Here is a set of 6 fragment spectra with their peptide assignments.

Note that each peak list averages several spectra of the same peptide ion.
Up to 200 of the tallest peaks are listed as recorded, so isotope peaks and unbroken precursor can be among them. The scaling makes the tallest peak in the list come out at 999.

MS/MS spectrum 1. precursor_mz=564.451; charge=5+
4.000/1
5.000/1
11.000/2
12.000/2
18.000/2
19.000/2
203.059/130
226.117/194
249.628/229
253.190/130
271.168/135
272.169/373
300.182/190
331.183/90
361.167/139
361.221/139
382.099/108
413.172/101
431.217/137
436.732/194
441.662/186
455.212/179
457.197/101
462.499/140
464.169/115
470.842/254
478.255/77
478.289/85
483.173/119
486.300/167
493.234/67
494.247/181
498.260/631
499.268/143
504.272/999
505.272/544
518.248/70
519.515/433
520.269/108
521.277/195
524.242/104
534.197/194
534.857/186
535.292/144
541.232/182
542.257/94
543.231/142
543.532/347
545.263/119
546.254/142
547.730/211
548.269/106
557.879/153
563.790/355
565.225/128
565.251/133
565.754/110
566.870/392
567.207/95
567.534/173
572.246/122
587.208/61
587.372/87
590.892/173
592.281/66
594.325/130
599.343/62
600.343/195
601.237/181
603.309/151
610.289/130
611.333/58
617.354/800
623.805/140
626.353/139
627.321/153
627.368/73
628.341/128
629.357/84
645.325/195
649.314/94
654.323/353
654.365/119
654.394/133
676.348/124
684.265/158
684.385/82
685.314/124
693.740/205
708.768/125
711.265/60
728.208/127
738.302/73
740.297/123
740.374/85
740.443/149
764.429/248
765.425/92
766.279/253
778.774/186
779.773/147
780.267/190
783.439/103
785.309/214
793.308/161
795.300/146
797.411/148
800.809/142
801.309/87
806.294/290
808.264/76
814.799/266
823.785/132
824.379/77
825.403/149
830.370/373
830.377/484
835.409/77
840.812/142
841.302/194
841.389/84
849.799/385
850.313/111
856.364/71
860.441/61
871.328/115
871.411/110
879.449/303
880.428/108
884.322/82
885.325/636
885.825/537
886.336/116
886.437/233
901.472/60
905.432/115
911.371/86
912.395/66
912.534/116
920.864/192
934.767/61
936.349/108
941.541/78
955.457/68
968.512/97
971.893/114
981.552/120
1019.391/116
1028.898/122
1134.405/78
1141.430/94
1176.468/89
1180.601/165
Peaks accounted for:
m/z 504.272: y6
m/z 617.354: y7
m/z 764.429: y8
m/z 879.449: y9
m/z 766.279: b6
m/z 462.499: b11^3+
m/z 778.774: b13^2+
m/z 519.515: b13^3+
m/z 849.799: b15^2+
m/z 566.870: b15^3+
m/z 885.325: b16^2+
m/z 271.168: y3-H2O
m/z 599.343: y7-H2O
m/z 600.343: y7-NH3
m/z 300.182: y7-H2O^2+
m/z 431.217: y9-H2O^2+
m/z 840.812: b15-H2O^2+
m/z 841.302: b15-NH3^2+
m/z 1019.391: b19-NH3^2+
m/z 505.272: y6 M+1
m/z 567.207: b15^3+ M+1
m/z 567.534: b15^3+ M+2
m/z 765.425: y8 M+1
m/z 850.313: b15^2+ M+1
m/z 885.825: b16^2+ M+1
m/z 886.336: b16^2+ M+2
Best candidate: GC(+57.02)HHHHDHDHDNGAAAVADFLSGAAAK - 0.90
Theoretical neutral mass: 2817.2175 Da

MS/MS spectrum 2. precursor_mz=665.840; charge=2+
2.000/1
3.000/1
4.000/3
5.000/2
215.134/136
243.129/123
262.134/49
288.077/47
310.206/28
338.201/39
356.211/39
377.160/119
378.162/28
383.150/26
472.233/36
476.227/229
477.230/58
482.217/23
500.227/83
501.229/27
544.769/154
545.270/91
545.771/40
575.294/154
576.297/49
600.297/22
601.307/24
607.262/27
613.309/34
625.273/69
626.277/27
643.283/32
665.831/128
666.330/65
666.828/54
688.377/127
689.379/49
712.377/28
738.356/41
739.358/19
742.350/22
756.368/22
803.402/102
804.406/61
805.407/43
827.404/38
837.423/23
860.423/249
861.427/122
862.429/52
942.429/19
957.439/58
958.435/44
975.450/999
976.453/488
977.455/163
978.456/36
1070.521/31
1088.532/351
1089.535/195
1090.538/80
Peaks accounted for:
m/z 262.134: y2
m/z 377.160: y3
m/z 476.227: y4
m/z 575.294: y5
m/z 688.377: y6
m/z 803.402: y7
m/z 860.423: y8
m/z 975.450: y9
m/z 1088.532: y10
m/z 544.769: y10^2+
m/z 601.307: y11^2+
m/z 243.129: b2
m/z 356.211: b3
m/z 643.283: b6
m/z 756.368: b7
m/z 957.439: y9-H2O
m/z 1070.521: y10-H2O
m/z 338.201: b3-H2O
m/z 625.273: b6-H2O
m/z 738.356: b7-H2O
m/z 837.423: b8-H2O
m/z 215.134: a2
m/z 665.831: prec^2+
m/z 288.077: internal-N(+0.98)GD
m/z 378.162: y3 M+1
m/z 477.230: y4 M+1
m/z 545.270: y10^2+ M+1
m/z 545.771: y10^2+ M+2
m/z 576.297: y5 M+1
m/z 626.277: b6-H2O M+1
m/z 666.330: prec^2+ M+1
m/z 666.828: prec^2+ M+2
m/z 689.379: y6 M+1
m/z 739.358: b7-H2O M+1
m/z 804.406: y7 M+1
m/z 805.407: y7 M+2
m/z 861.427: y8 M+1
m/z 862.429: y8 M+2
m/z 958.435: y9-H2O M+1
m/z 976.453: y9 M+1
m/z 977.455: y9 M+2
m/z 978.456: y9 M+3
m/z 1089.535: y10 M+1
m/z 1090.538: y10 M+2
Best candidate: ELIN(+0.98)GDLVVDDK - 0.99
Theoretical neutral mass: 1329.6664 Da

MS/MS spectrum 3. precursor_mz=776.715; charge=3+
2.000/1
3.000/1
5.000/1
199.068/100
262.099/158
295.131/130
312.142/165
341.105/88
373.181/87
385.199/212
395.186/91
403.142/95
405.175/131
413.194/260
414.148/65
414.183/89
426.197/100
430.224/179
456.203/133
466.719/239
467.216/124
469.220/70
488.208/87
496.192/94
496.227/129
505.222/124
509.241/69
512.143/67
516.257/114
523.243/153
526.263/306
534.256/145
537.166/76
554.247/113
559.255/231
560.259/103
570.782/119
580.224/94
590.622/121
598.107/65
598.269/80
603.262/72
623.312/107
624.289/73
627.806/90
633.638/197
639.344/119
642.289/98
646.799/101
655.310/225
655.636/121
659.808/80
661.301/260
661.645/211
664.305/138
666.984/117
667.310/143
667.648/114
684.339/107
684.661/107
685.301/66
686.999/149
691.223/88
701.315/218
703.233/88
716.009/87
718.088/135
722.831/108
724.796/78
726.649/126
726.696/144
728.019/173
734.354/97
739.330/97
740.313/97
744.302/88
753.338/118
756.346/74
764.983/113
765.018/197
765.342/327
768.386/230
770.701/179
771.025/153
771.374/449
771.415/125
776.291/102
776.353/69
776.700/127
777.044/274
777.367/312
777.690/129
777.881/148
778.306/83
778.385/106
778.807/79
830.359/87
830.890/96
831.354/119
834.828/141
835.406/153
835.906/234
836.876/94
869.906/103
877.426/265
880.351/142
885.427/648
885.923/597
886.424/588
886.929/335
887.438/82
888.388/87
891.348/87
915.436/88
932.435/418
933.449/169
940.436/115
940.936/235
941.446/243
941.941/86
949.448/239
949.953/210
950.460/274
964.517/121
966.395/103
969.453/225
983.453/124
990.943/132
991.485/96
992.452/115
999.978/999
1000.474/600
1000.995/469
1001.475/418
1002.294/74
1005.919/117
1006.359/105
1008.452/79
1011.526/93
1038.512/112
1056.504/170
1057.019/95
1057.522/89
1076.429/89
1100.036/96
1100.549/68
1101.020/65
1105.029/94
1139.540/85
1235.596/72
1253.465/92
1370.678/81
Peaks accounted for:
m/z 526.263: y4
m/z 639.344: y5
m/z 768.386: y6
m/z 1139.540: y9
m/z 734.354: y12^2+
m/z 885.427: y15^2+
m/z 949.448: y16^2+
m/z 999.978: y17^2+
m/z 666.984: y17^3+
m/z 1056.504: y18^2+
m/z 1100.036: y19^2+
m/z 559.255: b5
m/z 509.241: y4-NH3
m/z 1235.596: y10-H2O
m/z 940.436: y16-H2O^2+
m/z 940.936: y16-NH3^2+
m/z 990.943: y17-H2O^2+
m/z 991.485: y17-NH3^2+
m/z 199.068: b2-H2O
m/z 312.142: b3-H2O
m/z 413.194: b4-H2O
m/z 642.289: b6-H2O
m/z 756.346: b7-H2O
m/z 770.701: prec-H2O^3+
m/z 771.025: prec-NH3^3+
m/z 776.700: prec^3+
m/z 430.224: internal-SLTQ
m/z 560.259: b5 M+1
m/z 667.310: y17^3+ M+1
m/z 667.648: y17^3+ M+2
m/z 777.044: prec^3+ M+1
m/z 777.367: prec^3+ M+2
m/z 777.690: prec^3+ M+3
m/z 885.923: y15^2+ M+1
m/z 886.424: y15^2+ M+2
m/z 886.929: y15^2+ M+3
m/z 941.446: y16-NH3^2+ M+1
m/z 941.941: y16-NH3^2+ M+2
m/z 949.953: y16^2+ M+1
m/z 950.460: y16^2+ M+2
m/z 1000.474: y17^2+ M+1
m/z 1057.019: y18^2+ M+1
m/z 1057.522: y18^2+ M+2
m/z 1100.549: y19^2+ M+1
Best candidate: ESLTQTNSTLNEELELHQNK - 0.90
Theoretical neutral mass: 2327.1241 Da

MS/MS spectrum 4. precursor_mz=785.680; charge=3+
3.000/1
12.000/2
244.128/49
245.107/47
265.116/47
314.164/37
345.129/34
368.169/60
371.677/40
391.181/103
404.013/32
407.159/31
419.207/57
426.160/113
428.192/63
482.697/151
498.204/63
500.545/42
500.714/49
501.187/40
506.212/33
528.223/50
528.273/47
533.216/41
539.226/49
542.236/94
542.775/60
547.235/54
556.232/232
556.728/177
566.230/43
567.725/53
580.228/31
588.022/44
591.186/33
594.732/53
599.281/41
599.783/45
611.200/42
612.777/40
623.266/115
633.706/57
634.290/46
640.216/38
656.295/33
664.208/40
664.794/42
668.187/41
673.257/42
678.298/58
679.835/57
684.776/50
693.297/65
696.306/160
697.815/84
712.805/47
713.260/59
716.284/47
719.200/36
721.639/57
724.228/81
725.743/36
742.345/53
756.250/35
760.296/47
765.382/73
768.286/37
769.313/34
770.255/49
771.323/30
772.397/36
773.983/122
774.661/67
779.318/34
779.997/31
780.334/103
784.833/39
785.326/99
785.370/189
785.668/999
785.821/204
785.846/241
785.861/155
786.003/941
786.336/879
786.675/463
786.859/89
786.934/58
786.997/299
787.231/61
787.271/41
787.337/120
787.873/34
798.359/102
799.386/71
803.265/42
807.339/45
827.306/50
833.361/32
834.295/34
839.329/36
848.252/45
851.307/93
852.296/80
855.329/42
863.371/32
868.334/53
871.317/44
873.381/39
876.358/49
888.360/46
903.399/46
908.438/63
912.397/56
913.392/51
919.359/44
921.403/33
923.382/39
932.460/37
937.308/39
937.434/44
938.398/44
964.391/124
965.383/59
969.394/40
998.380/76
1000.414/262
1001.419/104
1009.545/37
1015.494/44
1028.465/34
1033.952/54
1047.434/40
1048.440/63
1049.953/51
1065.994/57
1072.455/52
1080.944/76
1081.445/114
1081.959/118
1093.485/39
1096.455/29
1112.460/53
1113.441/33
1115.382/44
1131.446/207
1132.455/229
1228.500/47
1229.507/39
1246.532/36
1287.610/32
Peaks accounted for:
m/z 798.359: y7
m/z 1000.414: y9
m/z 500.714: y9^2+
m/z 1131.446: y10
m/z 566.230: y10^2+
m/z 696.306: y12^2+
m/z 1080.944: y19^2+
m/z 533.216: b5
m/z 851.307: b8
m/z 426.160: b8^2+
m/z 964.391: b9
m/z 482.697: b9^2+
m/z 556.232: b10^2+
m/z 612.777: b11^2+
m/z 678.298: b12^2+
m/z 779.318: b14^2+
m/z 876.358: b16^2+
m/z 1047.434: b19^2+
m/z 244.128: y2-H2O
m/z 245.107: y2-NH3
m/z 1113.441: y10-H2O
m/z 1072.455: y19-NH3^2+
m/z 673.257: b7-H2O
m/z 834.295: b8-NH3
m/z 547.235: b10-H2O^2+
m/z 712.805: b13-H2O^2+
m/z 779.997: prec-NH3^3+
m/z 785.668: prec^3+
m/z 556.728: b10^2+ M+1
m/z 965.383: b9 M+1
m/z 1001.419: y9 M+1
m/z 1081.445: y19^2+ M+1
m/z 1081.959: y19^2+ M+2
m/z 1132.455: y10 M+1
Best candidate: GHSHNASC(+57.02)IFLMSDGHENVDK - 0.99
Theoretical neutral mass: 2354.0168 Da

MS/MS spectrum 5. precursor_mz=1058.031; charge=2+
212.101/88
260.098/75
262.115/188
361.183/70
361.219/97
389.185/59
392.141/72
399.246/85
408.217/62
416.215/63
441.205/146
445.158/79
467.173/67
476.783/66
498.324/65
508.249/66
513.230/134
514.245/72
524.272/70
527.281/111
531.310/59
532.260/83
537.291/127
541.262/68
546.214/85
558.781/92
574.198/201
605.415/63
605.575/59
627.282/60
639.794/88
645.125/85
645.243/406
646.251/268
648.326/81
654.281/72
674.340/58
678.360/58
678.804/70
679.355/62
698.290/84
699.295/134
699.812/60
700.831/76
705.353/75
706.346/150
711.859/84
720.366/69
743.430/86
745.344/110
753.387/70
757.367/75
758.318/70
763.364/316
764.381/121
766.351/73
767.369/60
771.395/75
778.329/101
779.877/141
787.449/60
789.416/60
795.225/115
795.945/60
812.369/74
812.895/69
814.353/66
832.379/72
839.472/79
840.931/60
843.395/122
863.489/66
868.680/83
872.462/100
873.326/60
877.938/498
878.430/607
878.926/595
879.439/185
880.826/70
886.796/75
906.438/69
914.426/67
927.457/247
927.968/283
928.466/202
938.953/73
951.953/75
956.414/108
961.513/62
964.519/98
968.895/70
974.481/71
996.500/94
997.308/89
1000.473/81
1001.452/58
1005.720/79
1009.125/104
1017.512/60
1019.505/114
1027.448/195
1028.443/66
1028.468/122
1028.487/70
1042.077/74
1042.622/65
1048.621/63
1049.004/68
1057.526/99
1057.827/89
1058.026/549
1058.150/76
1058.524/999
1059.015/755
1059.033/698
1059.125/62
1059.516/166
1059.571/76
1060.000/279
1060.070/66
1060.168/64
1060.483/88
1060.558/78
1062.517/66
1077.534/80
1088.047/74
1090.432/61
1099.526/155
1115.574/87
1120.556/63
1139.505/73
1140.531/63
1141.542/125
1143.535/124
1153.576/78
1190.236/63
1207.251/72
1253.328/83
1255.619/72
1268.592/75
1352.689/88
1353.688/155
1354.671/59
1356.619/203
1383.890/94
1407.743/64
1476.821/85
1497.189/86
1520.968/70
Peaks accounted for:
m/z 361.219: y3
m/z 524.272: y4
m/z 1000.473: y8
m/z 1099.526: y9
m/z 1255.619: y11
m/z 1352.689: y12
m/z 705.353: y13^2+
m/z 877.938: y16^2+
m/z 927.457: y17^2+
m/z 262.115: b2
m/z 361.183: b3
m/z 706.346: b6
m/z 763.364: b7
m/z 1115.574: b11
m/z 720.366: y6-H2O
m/z 441.205: b4-NH3
m/z 541.262: b5-H2O
m/z 745.344: b7-H2O
m/z 843.395: b8-NH3
m/z 678.360: a6
m/z 1049.004: prec-H2O^2+
m/z 1058.026: prec^2+
m/z 212.101: internal-GPG
m/z 878.430: y16^2+ M+1
m/z 878.926: y16^2+ M+2
m/z 879.439: y16^2+ M+3
m/z 927.968: y17^2+ M+1
m/z 928.466: y17^2+ M+2
m/z 1058.524: prec^2+ M+1
m/z 1059.015: prec^2+ M+2
m/z 1059.033: prec^2+ M+2
m/z 1059.516: prec^2+ M+3
Best candidate: FNVPTFGPGVVFDVDYSVR - 0.99
Theoretical neutral mass: 2114.0473 Da

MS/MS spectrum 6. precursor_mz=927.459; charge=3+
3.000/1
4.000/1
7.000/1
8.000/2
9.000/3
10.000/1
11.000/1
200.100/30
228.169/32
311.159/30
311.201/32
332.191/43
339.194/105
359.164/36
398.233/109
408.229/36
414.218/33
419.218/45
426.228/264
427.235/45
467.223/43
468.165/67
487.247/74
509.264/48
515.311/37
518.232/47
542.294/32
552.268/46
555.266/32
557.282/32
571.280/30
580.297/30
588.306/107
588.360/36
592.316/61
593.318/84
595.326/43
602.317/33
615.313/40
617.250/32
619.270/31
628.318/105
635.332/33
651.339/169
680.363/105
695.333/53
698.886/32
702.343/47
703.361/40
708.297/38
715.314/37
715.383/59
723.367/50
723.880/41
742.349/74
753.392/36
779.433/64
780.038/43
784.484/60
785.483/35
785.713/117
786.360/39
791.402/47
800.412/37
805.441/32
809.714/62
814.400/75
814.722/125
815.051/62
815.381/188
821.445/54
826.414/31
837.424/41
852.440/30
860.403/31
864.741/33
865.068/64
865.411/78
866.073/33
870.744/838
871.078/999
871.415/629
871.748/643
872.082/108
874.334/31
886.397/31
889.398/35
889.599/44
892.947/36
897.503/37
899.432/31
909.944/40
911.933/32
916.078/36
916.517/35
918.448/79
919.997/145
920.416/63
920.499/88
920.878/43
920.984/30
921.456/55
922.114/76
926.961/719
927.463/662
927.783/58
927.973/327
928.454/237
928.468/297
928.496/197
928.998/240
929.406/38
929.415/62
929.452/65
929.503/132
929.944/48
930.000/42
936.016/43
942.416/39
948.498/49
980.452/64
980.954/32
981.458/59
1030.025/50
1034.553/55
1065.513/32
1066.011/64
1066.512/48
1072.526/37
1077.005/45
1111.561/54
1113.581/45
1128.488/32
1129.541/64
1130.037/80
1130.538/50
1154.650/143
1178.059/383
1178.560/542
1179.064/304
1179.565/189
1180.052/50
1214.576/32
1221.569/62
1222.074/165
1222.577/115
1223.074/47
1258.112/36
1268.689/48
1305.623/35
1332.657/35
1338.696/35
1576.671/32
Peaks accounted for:
m/z 332.191: y3
m/z 419.218: y4
m/z 742.349: y6
m/z 942.416: y8
m/z 1128.488: y10
m/z 715.314: y13^2+
m/z 1576.671: y14
m/z 980.452: y18^2+
m/z 1065.513: y20^2+
m/z 1129.541: y22^2+
m/z 1178.059: y23^2+
m/z 1221.569: y24^2+
m/z 1305.623: y26^2+
m/z 870.744: y26^3+
m/z 339.194: b4
m/z 426.228: b5
m/z 580.297: b7
m/z 651.339: b8
m/z 821.445: b10
m/z 408.229: b5-H2O
m/z 311.201: a4
m/z 398.233: a5
m/z 921.456: prec-H2O^3+
m/z 200.100: internal-GAA
m/z 427.235: b5 M+1
m/z 871.078: y26^3+ M+1
m/z 871.415: y26^3+ M+2
m/z 871.748: y26^3+ M+3
m/z 980.954: y18^2+ M+1
m/z 981.458: y18^2+ M+2
m/z 1066.011: y20^2+ M+1
m/z 1066.512: y20^2+ M+2
m/z 1130.037: y22^2+ M+1
m/z 1130.538: y22^2+ M+2
m/z 1178.560: y23^2+ M+1
m/z 1179.064: y23^2+ M+2
m/z 1179.565: y23^2+ M+3
m/z 1222.074: y24^2+ M+1
m/z 1222.577: y24^2+ M+2
m/z 1223.074: y24^2+ M+3
Best candidate: GLPASPGAAVGQVVFTAEDAEAWHSQGK - 0.99
Theoretical neutral mass: 2779.3566 Da
Protein's organism: Zea mays

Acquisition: Organism of origin: Zea mays. Fragmentation method: CID.